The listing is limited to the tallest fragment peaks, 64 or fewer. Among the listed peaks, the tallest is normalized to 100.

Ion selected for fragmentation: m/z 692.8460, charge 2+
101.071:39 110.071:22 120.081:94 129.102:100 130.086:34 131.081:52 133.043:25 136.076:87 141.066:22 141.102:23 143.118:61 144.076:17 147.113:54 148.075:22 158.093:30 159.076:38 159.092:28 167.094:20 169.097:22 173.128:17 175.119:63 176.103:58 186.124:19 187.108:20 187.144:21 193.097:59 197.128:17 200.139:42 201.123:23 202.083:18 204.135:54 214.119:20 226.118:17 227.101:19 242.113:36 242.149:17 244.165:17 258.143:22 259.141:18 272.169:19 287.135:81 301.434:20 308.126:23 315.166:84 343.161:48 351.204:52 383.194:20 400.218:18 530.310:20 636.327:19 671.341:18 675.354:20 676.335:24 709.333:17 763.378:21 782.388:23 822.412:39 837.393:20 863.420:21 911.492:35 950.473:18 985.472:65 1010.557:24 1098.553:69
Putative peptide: [+57.0215]-TQLYEYLQNR
Estimated probability: 0.80
Precursor neutral mass: 1383.677 Da
Annotated peaks: 136.076 [imm(Y)] | 287.135 [b2] | 1098.553 [y8] | 985.472 [y7] | 175.119 [y1] | 131.081 [a1] | 101.071 [imm(Q)] | 822.412 [y6] | 159.076 [b1] | 158.093 [y1-NH3] | 676.335 [y5-NH3] | 383.194 [b3-NH3] | 530.310 [y4] | 400.218 [b3] | 259.141 [a2]

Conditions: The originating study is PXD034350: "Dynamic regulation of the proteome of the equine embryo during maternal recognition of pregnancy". The material is from Equus caballus. Embryo samples concentrated on 10K Amicon filters, short SDS-PAGE, in-gel reduction, alkylation, LysC and trypsin digestion; nano-LC on a 50 cm C18 EasySpray column coupled to a Q Exactive HF-X, data-dependent acquisition, MaxQuant analysis. Experimental condition: material: embryo (conceptus). For digestion, trypsin was used. Fragment ions were generated by HCD.